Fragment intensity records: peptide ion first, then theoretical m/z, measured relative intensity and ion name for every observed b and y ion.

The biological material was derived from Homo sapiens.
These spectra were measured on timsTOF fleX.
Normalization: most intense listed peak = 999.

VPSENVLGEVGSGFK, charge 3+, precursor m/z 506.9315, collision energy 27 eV
626.314 ... 958 b6
780.389 ... 999 y8
796.420 ... 229 b8
893.473 ... 208 y9
925.463 ... 708 b9

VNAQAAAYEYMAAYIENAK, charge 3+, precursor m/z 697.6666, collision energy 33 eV
918.432 ... 925 b9
1010.498 ... 720 y9
1081.495 ... 999 b10
1173.561 ... 852 y10
1212.535 ... 720 b11

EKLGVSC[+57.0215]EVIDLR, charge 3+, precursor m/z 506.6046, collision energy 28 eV
672.347 ... 196 b12^2+
774.381 ... 999 b7
903.424 ... 749 b8
904.456 ... 820 y7
991.488 ... 446 y8
1002.492 ... 357 b9
1147.578 ... 375 y10

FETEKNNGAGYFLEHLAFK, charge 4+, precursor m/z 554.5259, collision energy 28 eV
749.346 ... 652 b6
854.944 ... 736 y15^2+
857.488 ... 805 y7
869.397 ... 416 b15^2+
925.939 ... 500 b16^2+
961.458 ... 569 b17^2+
1004.556 ... 999 y8
1048.469 ... 389 b10

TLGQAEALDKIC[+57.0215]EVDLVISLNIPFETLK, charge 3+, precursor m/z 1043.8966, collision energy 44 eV
822.401 ... 113 b15^2+
847.492 ... 94 y7
878.943 ... 245 b16^2+
928.477 ... 94 b17^2+
961.535 ... 603 y8
985.019 ... 330 b18^2+
1028.535 ... 999 b19^2+
1074.619 ... 500 y9
1085.077 ... 650 b20^2+
1140.626 ... 707 b11
1142.099 ... 396 b21^2+
1161.651 ... 104 y10
1173.635 ... 358 y20^2+
1198.641 ... 641 b22^2+
1265.695 ... 698 y22^2+
1274.735 ... 396 y11

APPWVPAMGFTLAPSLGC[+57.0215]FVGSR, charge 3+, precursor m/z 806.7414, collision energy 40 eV
725.340 ... 83 y6
850.418 ... 301 y16^2+
895.445 ... 176 y8
907.449 ... 145 b9
934.463 ... 183 y18^2+
982.477 ... 373 y9
983.997 ... 200 y19^2+
1054.518 ... 149 b10
1079.530 ... 999 y10
1125.564 ... 190 y21^2+
1150.567 ... 176 y11
1155.566 ... 263 b11
1263.651 ... 100 y12

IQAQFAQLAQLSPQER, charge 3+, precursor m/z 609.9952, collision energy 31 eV
729.389 ... 500 y6
857.448 ... 999 y7
900.494 ... 628 b8
928.485 ... 935 y8
971.531 ... 346 b9
1041.569 ... 141 y9
1099.589 ... 384 b10

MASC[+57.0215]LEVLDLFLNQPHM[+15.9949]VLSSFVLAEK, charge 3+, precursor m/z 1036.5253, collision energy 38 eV
858.443 ... 285 y15^2+
904.427 ... 395 b8
914.985 ... 848 y16^2+
988.519 ... 999 y17^2+
1019.454 ... 546 b9
1045.061 ... 353 y18^2+
1102.575 ... 747 y19^2+
1132.538 ... 210 b10
1159.117 ... 554 y20^2+
1239.665 ... 92 y11

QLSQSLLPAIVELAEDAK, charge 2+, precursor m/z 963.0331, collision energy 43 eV
775.383 ... 999 y7
867.493 ... 221 b8
874.452 ... 131 y8
938.531 ... 62 b9
987.536 ... 386 y9
1051.615 ... 182 b10
1058.573 ... 363 y10
1150.683 ... 204 b11
1155.626 ... 193 y11
1268.710 ... 363 y12
1279.726 ... 85 b12